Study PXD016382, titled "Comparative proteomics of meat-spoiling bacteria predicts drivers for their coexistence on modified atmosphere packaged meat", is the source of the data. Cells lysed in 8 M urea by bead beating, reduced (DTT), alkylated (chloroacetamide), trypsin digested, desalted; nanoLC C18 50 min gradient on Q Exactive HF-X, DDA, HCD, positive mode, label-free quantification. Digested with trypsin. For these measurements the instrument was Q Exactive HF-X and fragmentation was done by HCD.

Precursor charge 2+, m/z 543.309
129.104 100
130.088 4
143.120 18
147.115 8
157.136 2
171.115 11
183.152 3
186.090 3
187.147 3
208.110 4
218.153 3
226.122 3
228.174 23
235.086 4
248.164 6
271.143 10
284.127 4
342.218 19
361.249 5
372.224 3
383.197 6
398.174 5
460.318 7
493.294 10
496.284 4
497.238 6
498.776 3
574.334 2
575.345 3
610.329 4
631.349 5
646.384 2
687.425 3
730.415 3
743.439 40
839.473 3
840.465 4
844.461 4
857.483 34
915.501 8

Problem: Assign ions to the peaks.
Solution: y1 +K = 147.115 | y2 +A = 218.153 | y6 = 631.349 | y7 +V = 730.415 | y8 +N = 844.461 | y9 +A = 915.501 | b2 +AV = 171.115 | y1-18 = 129.104 | y1-17 = 130.088 | a2 = 143.120

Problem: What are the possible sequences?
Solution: AVANVNDAIAK
Match confidence: near certain, 99%
Competing matches: none found
Probable second peptide in the scan: VKNPADVLTK/2 at m/z 542.83, with b2 = 228.174 | y2 = 248.164 | b3 = 342.218 | y3 = 361.249 | y4 = 460.318 | y5 = 575.345 | y6 = 646.384 | y7 = 743.439 | y8 = 857.483